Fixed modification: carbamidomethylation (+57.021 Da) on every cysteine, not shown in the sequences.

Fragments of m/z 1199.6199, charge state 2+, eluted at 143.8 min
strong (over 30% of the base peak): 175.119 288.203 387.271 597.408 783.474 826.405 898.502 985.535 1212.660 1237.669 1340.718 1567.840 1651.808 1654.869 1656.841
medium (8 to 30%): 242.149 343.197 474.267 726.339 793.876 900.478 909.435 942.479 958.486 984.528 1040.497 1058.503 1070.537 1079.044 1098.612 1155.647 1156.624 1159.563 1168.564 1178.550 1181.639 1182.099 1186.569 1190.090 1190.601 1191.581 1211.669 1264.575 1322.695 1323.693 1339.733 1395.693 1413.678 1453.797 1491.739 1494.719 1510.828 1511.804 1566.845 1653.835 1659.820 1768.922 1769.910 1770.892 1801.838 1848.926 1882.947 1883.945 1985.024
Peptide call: LQTATNNSGGIQGGISN(deam)GEPIVIR selected as M+1 - 90%
Elemental formula: C100H169N31O37
Backbone bonds with an ion: 19 of 23
Precursor neutral mass: 2397.225 Da (M+1 peak)
Order not fixed by the main ion series: L1-Q2, A4-T5, G18-E19, P20-I21
Marked peaks:
597.41: y5
1212.66: y12
783.47: y7
985.54: y9
1340.72: y13
175.12: y1
387.27: y3
898.50: y8
1654.87: y17
1567.84: y16
288.20: y2
242.15: b2
1155.65: y11
1883.95: y19 13C
1190.60: parent-NH3++
1768.92: y18
1323.69: y13-NH3
1510.83: y15
1040.50: b11-NH3
1882.95: y19
1168.56: b12-NH3
1453.80: y14
343.20: b3
1098.61: y10
1322.70: y13-H2O
1395.69: b15-NH3
726.34: b7-NH3

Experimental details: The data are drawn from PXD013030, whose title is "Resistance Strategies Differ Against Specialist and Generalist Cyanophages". Sample conditions: organism: Synechococcus; treatment: cyanophage infection. The sample was digested using trypsin. Recorded with HCD fragmentation (instrument: Q Exactive).